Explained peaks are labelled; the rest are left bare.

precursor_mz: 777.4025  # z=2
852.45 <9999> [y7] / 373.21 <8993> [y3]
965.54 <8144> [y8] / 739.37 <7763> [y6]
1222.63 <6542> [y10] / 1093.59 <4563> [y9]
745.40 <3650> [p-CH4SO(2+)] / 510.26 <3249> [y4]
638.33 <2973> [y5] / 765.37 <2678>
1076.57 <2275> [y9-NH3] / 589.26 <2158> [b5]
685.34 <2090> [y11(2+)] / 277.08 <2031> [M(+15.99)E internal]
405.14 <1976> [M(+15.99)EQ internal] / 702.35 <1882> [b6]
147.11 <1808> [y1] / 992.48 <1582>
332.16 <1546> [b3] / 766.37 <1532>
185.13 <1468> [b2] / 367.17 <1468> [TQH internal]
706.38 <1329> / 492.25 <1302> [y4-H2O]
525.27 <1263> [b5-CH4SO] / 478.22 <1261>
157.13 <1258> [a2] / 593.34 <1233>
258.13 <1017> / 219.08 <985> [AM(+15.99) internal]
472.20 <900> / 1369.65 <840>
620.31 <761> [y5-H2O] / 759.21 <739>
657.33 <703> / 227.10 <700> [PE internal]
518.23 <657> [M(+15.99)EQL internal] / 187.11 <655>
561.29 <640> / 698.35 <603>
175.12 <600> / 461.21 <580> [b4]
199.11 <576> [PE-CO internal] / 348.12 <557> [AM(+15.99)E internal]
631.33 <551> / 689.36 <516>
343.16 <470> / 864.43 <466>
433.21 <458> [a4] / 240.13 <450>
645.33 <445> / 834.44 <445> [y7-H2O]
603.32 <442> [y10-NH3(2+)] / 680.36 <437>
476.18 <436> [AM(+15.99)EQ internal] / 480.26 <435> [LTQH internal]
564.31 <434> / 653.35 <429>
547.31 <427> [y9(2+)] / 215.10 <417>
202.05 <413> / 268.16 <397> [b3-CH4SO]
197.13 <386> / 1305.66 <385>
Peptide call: LAM(+15.99)EQLLTQHPEK
Est. probability: 99%
Modified residues: oxidation on M3; Molecular formula: C67H112N18O22S; Error: -1.0 ppm; Share of listed intensity explained: 80%; Bond coverage: 10 of 12; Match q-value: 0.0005; Taxon: Arabidopsis thaliana; Measured neutral mass: 1552.790 Da; Specificity: one end was not made by the enzyme

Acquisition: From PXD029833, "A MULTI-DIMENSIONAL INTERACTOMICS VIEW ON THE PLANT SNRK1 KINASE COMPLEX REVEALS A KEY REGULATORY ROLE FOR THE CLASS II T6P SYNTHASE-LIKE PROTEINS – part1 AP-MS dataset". Source organism: Arabidopsis thaliana. The peptides come from proteins digested with trypsin.